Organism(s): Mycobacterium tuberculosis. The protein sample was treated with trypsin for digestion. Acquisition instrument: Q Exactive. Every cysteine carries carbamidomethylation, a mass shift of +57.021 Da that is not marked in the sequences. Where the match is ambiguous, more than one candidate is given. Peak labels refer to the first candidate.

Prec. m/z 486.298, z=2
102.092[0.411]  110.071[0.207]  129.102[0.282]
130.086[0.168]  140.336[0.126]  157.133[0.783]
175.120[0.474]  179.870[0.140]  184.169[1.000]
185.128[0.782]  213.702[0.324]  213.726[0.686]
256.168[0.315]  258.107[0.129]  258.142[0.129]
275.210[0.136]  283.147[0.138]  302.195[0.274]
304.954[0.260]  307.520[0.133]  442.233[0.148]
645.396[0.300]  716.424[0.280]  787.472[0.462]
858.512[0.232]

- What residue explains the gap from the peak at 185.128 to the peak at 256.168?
  Difference 71.040, in line with alanine (A) (residue mass 71.037).

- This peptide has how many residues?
  The peptide has 9 residues.

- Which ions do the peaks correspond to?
  y2 275.210 | y5 645.396 | y6 716.424 | y7 787.472 | y8 858.512 | b2 185.128 | b3 256.168 | y1-18 129.102 | y1-17 130.086 | y4-17^2 258.142 | a2 157.133 | int. ALQE 442.233

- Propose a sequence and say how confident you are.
  LAAALQEKK
P(correct): 99%

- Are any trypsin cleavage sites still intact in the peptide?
  Count: 1. Location: after K8.

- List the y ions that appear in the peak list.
  y2, y5, y6, y7 and y8.

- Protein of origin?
  Large ribosomal subunit protein uL10 (rplJ, P9WHE7), residues 161 to 169.

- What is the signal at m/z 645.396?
  m/z: 645.396 | Ion: y5 | Description: the last 5 residues (LQEKK), charge 1+